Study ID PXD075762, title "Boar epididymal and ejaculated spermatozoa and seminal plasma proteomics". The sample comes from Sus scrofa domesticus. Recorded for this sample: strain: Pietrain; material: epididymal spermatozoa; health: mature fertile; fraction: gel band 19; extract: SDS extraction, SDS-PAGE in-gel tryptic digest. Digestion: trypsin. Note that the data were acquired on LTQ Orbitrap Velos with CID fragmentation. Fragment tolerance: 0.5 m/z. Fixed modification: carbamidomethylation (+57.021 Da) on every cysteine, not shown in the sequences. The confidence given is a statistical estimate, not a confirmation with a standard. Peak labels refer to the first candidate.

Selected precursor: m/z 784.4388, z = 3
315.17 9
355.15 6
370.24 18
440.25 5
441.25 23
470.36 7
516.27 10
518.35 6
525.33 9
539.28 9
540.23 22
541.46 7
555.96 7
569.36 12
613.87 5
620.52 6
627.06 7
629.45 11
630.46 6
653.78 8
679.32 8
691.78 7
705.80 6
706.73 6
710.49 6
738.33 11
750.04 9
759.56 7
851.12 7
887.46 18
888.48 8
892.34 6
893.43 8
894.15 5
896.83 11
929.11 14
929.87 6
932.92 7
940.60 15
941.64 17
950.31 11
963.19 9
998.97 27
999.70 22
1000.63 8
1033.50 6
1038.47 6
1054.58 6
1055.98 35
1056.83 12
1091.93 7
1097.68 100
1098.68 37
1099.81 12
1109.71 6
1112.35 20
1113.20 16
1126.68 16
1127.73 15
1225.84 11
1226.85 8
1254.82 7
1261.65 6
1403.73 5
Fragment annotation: y4 = 516.27, y5 = 629.45, y5^2 = 315.17, y7 = 887.46, y8 = 1000.63, y9 = 1097.68, y10 = 1225.84, y16^2 = 998.97, y17^2 = 1055.98, y18^2 = 1112.35, b5 = 569.36, b8 = 940.60, b9 = 1126.68, b10 = 1254.82, y3-H2O = 370.24, b9-NH3 = 1109.71, y7+i = 888.48, y9+i = 1098.68, y10+i = 1226.85
Interpretation: KLITINQEWKPIEELQNVR (99%)
Molecular formula: C106H175N29O31
Mass error: -2.7 ppm
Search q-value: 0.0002
Residues whose order the peaks leave open: T4-I5, N6-E8, Q16-R19